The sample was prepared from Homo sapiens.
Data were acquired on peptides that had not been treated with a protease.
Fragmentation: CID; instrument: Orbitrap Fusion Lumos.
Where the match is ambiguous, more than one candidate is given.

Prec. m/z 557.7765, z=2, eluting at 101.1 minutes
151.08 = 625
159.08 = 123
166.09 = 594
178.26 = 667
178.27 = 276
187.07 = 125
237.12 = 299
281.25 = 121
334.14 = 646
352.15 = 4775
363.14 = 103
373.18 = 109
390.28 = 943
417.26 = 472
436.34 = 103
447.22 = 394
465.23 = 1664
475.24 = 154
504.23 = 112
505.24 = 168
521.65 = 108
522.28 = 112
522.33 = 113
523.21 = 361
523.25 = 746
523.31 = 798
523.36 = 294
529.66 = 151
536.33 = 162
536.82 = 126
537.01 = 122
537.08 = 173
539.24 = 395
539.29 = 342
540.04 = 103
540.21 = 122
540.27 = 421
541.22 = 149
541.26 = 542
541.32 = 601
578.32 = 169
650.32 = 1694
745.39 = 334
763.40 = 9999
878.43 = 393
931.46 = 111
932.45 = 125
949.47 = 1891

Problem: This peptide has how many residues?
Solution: The peptide is 9 residues long.

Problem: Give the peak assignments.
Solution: 159.08 int(DA-CO), 166.09 y1, 187.07 int(DA), 237.12 y2, 334.14 y3-H2O, 352.15 y3, 447.22 y4-H2O, 465.23 y4, 578.32 y5, 650.32 b5, 745.39 b6-H2O, 763.40 b6, 878.43 b7, 931.46 b8-H2O, 949.47 b8

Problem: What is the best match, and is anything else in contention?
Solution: EYPFILDAF 0.99

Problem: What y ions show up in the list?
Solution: y1, y2, y3, y4 and y5.